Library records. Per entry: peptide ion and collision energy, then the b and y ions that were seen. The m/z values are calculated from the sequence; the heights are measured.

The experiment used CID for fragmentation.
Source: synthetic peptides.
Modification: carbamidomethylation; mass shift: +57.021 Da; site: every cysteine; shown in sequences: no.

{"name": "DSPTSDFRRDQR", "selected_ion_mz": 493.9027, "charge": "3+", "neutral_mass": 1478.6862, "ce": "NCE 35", "masses": [152.0924, 175.1190, 203.0663, 300.1190, 303.1775, 365.7070, 401.1667, 418.2045, 439.2412, 488.1987, 496.7547, 531.7518, 540.2707, 574.3056, 589.2653, 590.7945, 603.2256, 639.3209, 653.2946, 682.8369, 730.4067, 906.3952], "heights": [1, 3, 2, 1, 42, 1, 5, 1, 29, 1, 1, 19, 4, 1, 100, 8, 1, 20, 1, 1, 1, 1], "label": ["y2^2", "y1", "b2", "b3", "y2", "y5^2", "b4", "y3", "y6^2", "b5", "y7^2", "b9^2", "y8^2", "y4", "b10^2", "y9^2", "b6", "y10^2", "b11^2", "y11^2", "y5", "b8"]}

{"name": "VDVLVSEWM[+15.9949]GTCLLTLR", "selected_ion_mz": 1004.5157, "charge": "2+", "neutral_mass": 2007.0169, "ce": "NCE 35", "masses": [288.2030, 314.1711, 389.2507, 427.2551, 467.2629, 502.3347, 526.3235, 540.7806, 613.3555, 615.4188, 633.8203, 698.3416, 742.3981, 775.4495, 791.3918, 847.9338, 876.4971, 897.4681, 928.4775, 933.5186, 954.9815, 1075.5128, 1080.5540, 1132.5343, 1233.5820, 1266.6333, 1393.6127, 1395.6759, 1482.7080, 1506.6967, 1581.7764, 1619.7808, 1694.8605, 1720.8285, 1833.9125, 1908.9558], "heights": [3, 5, 45, 18, 1, 22, 20, 1, 3, 16, 2, 2, 14, 35, 9, 12, 12, 6, 15, 77, 1, 31, 45, 5, 12, 68, 6, 25, 100, 11, 14, 36, 1, 7, 10, 1], "label": ["y2", "b3", "y3", "b4", "y8^2", "y4", "b5", "y9^2", "b6", "y5", "y10^2", "y11^2", "b7", "y6", "y13^2", "y14^2", "y7", "y15^2", "b8", "y8", "y16^2", "b9", "y9", "b10", "b11", "y10", "b12", "y11", "y12", "b13", "y13", "b14", "y14", "b15", "b16", "y16"]}

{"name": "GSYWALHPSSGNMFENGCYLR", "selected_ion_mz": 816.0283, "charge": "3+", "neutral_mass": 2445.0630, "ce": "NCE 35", "masses": [288.2030, 306.1521, 308.1241, 391.6843, 408.1954, 451.2664, 456.2056, 494.2034, 500.2378, 529.7398, 543.7538, 565.2405, 572.2645, 595.2601, 611.2970, 629.2860, 652.2816, 668.3185, 678.3246, 680.7923, 694.8062, 724.3083, 768.3405, 782.3614, 816.3507, 889.8832, 911.4040, 912.4363, 918.3939, 941.4222, 976.9407, 998.4092, 999.4683, 1058.4724, 1069.9803, 1086.5004, 1136.4829, 1143.5217, 1151.5121, 1189.5128, 1257.5647, 1303.5558, 1360.5773, 1388.6052, 1447.6093, 1534.6414, 1535.6736, 1631.6941, 1664.7162, 1778.7592], "heights": [6, 1, 2, 3, 1, 19, 4, 5, 1, 28, 1, 10, 3, 10, 21, 15, 7, 49, 18, 8, 75, 5, 61, 76, 1, 12, 100, 43, 6, 44, 75, 20, 13, 65, 68, 5, 32, 7, 11, 10, 12, 2, 2, 16, 2, 2, 4, 1, 2, 1], "label": ["y2", "y4^2", "b3", "y6^2", "b7^2", "y3", "y7^2", "b4", "b9^2", "y8^2", "b10^2", "b5", "b11^2", "y9^2", "y4", "b12^2", "y10^2", "y5", "b6", "y11^2", "b13^2", "y12^2", "b14^2", "y6", "y14^2", "b16^2", "y7", "b8", "b17^2", "y16^2", "y17^2", "b18^2", "b9", "y8", "y18^2", "b10", "b20^2", "b11", "y19^2", "y9", "b12", "y10", "y11", "b13", "y12", "y13", "b14", "y14", "b15", "b16"]}

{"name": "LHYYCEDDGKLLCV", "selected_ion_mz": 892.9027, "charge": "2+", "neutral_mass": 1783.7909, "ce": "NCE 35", "masses": [251.1503, 278.1169, 391.2010, 414.2136, 460.2313, 491.1922, 504.2850, 577.2164, 577.2769, 604.7679, 632.3800, 641.2639, 686.2996, 689.4014, 697.8059, 737.3076, 754.3480, 767.8312, 804.4284, 834.3633, 836.3607, 866.3502, 919.4553, 981.3771, 1048.4979, 1096.4041, 1153.4255, 1208.5286, 1281.5205, 1371.5919, 1394.6045, 1507.6886, 1534.6553, 1671.7141], "heights": [7, 15, 8, 44, 1, 1, 6, 15, 15, 1, 9, 6, 2, 38, 13, 18, 43, 2, 30, 100, 41, 25, 13, 33, 15, 47, 11, 36, 32, 49, 18, 74, 87, 1], "label": ["b2", "y2", "y3", "b3", "y8^2", "b7^2", "y4", "b9^2", "b4", "y10^2", "y5", "b10^2", "y11^2", "y6", "b11^2", "b5", "b12^2", "y12^2", "y7", "b13^2", "y13^2", "b6", "y8", "b7", "y9", "b8", "b9", "y10", "b10", "y11", "b11", "b12", "y12", "y13"]}